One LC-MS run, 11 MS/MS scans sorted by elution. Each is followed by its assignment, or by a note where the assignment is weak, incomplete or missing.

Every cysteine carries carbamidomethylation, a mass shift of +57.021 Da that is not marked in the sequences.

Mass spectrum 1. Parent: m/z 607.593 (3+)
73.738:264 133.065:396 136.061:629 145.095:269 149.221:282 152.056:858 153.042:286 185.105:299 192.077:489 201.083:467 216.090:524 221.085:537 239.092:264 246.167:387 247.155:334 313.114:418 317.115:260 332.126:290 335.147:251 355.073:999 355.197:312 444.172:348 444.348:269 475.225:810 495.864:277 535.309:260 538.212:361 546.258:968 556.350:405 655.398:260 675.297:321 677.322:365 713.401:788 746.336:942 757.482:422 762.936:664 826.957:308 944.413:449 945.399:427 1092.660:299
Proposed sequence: KQEADGDAEMAEAGGDAR, 90%
Peaks accounted for: 332.126 -> int(AEM), 444.172 -> int(QEAD), 475.225 -> y5, 538.212 -> b10 2+, 546.258 -> y6, 675.297 -> y7, 746.336 -> y8, 944.413 -> b9

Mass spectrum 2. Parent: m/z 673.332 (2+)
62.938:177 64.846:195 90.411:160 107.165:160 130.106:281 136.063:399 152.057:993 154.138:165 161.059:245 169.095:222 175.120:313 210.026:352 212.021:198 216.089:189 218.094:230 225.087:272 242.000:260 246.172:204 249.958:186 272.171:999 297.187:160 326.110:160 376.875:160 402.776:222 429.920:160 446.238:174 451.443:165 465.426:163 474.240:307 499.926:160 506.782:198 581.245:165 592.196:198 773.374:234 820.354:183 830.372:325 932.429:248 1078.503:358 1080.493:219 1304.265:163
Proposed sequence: APVFTGANNNAGGR, 90%
Peaks accounted for: 169.095 -> b2, 175.120 -> y1, 474.240 -> y5, 773.374 -> y8, 830.372 -> y9, 1078.503 -> y11

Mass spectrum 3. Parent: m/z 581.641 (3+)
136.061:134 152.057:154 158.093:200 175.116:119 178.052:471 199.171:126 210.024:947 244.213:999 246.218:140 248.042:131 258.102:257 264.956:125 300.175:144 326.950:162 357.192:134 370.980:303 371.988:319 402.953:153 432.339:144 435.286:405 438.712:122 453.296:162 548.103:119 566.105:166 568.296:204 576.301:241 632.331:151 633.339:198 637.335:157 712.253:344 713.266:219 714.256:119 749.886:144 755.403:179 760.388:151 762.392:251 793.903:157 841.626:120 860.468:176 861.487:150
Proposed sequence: RAELVGELDREQTAR, 90%
Peaks accounted for: 158.093 -> y1-NH3, 175.116 -> y1, 357.192 -> b3, 637.335 -> y11 2+, 749.886 -> y13-NH3 2+, 755.403 -> b7, 793.903 -> y14 2+

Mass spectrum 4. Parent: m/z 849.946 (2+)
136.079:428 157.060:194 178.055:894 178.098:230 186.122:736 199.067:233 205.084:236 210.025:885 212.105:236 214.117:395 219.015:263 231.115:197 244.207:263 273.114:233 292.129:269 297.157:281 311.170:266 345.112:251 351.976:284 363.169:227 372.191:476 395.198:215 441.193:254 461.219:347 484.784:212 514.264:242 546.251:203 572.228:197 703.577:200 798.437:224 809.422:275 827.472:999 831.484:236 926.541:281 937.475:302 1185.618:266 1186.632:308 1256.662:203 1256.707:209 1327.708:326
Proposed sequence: NVSAAACVVPQALRDK, 90%
Peaks accounted for: 186.122 -> a2, 214.117 -> b2, 297.157 -> int(PQA), 372.191 -> b4, 514.264 -> b6, 827.472 -> y7, 926.541 -> y8, 1185.618 -> y10, 1256.662 -> y11, 1327.708 -> y12

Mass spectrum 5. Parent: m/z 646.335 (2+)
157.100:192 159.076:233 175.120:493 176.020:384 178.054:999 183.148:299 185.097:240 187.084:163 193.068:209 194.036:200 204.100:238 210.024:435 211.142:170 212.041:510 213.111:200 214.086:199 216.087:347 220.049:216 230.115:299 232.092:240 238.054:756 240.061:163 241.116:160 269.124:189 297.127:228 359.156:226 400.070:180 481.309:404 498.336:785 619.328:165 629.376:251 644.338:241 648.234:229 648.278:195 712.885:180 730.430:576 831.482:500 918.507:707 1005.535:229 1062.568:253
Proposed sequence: AASGSSTTMPLLR, 99%
Peaks accounted for: 175.120 -> y1, 230.115 -> b3, 232.092 -> int(SGS), 269.124 -> b4-H2O, 481.309 -> y4-NH3, 498.336 -> y4, 629.376 -> y5, 730.430 -> y6, 831.482 -> y7, 918.507 -> y8, 1005.535 -> y9, 1062.568 -> y10

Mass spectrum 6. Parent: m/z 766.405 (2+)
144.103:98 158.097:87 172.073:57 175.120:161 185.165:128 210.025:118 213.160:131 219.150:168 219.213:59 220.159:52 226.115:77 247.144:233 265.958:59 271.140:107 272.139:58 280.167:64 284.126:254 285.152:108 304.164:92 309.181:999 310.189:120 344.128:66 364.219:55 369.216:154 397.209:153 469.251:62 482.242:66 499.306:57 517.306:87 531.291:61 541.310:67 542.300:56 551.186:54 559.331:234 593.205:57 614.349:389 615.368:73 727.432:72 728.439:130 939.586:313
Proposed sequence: VFVGNLPMDVRER, 90%
Peaks accounted for: 175.120 -> y1, 219.150 -> a2, 247.144 -> b2, 304.164 -> y2, 541.310 -> y4-H2O, 542.300 -> y4-NH3, 559.331 -> y4

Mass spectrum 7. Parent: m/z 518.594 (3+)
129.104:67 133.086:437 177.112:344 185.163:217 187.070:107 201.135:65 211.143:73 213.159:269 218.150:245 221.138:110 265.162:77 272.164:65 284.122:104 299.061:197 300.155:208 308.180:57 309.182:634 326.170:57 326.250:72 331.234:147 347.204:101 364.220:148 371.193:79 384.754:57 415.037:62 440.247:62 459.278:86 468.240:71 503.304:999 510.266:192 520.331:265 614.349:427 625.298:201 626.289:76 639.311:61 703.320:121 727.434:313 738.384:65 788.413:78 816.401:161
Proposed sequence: DGRGM[Oxidation]LGLIDYATR, 90%
Peaks accounted for: 347.204 -> y3, 510.266 -> y4, 625.298 -> y5, 703.320 -> b7, 738.384 -> y6, 788.413 -> a8, 816.401 -> b8

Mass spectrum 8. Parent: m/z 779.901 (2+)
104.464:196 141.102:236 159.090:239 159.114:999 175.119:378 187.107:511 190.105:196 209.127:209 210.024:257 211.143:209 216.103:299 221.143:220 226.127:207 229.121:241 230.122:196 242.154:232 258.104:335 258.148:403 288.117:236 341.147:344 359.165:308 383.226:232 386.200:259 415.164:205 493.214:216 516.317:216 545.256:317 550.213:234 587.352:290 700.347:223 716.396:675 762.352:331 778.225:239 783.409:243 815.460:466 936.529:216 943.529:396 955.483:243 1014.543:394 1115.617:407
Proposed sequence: SVAADTAQVEALIDR, 99%
Peaks accounted for: 159.114 -> a2, 175.119 -> y1, 187.107 -> b2, 258.148 -> b3, 386.200 -> y3-NH3, 516.317 -> y4, 545.256 -> b6, 587.352 -> y5, 716.396 -> y6, 815.460 -> y7, 943.529 -> y8, 1014.543 -> y9, 1115.617 -> y10

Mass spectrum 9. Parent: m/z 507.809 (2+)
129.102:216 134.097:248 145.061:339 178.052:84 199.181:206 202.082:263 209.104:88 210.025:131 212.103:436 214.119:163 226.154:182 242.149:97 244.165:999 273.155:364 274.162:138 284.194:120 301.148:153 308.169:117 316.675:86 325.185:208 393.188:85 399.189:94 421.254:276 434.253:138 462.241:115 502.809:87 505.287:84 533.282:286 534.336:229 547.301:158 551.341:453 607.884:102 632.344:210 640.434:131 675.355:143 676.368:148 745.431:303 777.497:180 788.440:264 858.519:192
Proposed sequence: LLLQLQMR, 90%
Peaks accounted for: 199.181 -> a2, 547.301 -> y4, 675.355 -> y5, 788.440 -> y6

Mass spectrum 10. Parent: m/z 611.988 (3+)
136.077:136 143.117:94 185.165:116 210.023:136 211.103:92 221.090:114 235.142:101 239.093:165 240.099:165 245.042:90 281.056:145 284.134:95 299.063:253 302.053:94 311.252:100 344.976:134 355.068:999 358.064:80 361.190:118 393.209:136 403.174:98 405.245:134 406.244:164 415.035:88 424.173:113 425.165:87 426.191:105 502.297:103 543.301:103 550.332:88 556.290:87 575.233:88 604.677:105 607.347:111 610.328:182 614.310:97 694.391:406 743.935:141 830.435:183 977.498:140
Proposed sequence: KLYPNVDFYSGLVYR, 99%
Peaks accounted for: 136.077 -> Y immonium, 405.245 -> b3, 502.297 -> b4, 550.332 -> y4, 607.347 -> y5, 614.310 -> b10 2+, 694.391 -> y6, 830.435 -> b7, 977.498 -> b8

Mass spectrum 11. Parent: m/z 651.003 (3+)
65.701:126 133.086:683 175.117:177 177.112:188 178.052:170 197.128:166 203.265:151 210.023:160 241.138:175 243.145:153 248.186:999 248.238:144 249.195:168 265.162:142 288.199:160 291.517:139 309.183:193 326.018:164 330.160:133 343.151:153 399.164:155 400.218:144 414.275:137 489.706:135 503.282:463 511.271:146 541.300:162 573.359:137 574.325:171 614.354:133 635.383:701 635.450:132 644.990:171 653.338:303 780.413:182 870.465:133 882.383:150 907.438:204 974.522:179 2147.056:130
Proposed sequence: KALDMFAEATGLEASQLR, 60%
Peaks accounted for: 175.117 -> y1, 243.145 -> y4-H2O 2+, 288.199 -> y2, 400.218 -> y7-NH3 2+, 574.325 -> y5, 644.990 -> precursor-H2O 3+, 974.522 -> y9

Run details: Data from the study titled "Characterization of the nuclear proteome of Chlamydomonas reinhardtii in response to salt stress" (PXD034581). The sample is from Chlamydomonas reinhardtii. The study examines how the green alga Chlamydomonas reinhardtii adapts to moderate salt stress, which raises neutral lipid content without slowing growth. Exponential-phase cultures were given 0.1 M NaCl or plain TAP medium for 24 hours, and the nuclear proteome was compared in three biological replicates per condition. Sample conditions: strain: CC-503 cw92 mt+; material: cells; extract: nuclear proteins; medium: TAP medium; time: 24 h. Digestion of the proteins employed trypsin. Instrument | maXis.